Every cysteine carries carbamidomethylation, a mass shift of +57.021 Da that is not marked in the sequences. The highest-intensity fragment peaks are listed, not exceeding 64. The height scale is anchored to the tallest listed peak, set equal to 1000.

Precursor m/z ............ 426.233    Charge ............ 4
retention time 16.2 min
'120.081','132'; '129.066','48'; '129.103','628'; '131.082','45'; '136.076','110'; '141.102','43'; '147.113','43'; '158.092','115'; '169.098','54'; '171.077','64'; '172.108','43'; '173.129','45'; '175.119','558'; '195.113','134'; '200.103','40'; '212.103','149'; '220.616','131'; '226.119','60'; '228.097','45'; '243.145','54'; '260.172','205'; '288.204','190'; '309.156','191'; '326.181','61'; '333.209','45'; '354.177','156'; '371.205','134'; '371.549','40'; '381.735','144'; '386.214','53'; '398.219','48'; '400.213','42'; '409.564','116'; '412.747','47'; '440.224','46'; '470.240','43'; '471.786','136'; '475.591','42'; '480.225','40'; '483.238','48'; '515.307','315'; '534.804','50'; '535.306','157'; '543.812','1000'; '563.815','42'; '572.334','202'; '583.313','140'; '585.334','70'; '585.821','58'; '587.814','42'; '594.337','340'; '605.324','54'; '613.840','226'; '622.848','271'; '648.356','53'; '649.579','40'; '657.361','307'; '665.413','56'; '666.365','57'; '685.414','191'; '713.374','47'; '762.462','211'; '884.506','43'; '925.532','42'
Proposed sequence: KGGQSGTGSTRLFHIR
ID confidence: 99%
Runners-up: none found
Share of listed intensity explained: 60%; Cleavages seen: 11 of 15; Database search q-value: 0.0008; Taxon: Salmo salar; Order taken from the database: K1-G3, T10-R11, F13-H14
Labelled peaks:
| m/z | ion |
|---|---|
| 120.081 | immonium F |
| 158.092 | y_1-NH3 |
| 169.098 | b_2-NH3 |
| 175.119 | y_1 |
| 220.616 | b_5-H2O++ |
| 226.119 | b_3-NH3 |
| 243.145 | b_3 |
| 288.204 | y_2 |
| 354.177 | b_4-NH3 |
| 371.205 | b_4 |
| 398.219 | int. LFH |
| 412.747 | y_6-NH3++ |
| 440.224 | b_5-H2O |
| 471.786 | y_7++ |
| 515.307 | y_8++ |
| 534.804 | y_9-H2O++ |
| 543.812 | y_9++ |
| 572.334 | y_4 |
| 585.334 | y_10-H2O++ |
| 585.821 | y_10-NH3++ |
| 594.337 | y_10++ |
| 613.840 | y_11-H2O++ |
| 622.848 | y_11++ |
| 657.361 | y_12-H2O++ |
| 666.365 | y_12++ |
| 685.414 | y_5 |
| 925.532 | y_7-NH3 |

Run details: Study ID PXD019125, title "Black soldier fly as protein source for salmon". Species sampled: Salmo salar. Digestion of the proteins employed trypsin. The mass spectrometer used was Q Exactive, with HCD as the fragmentation method.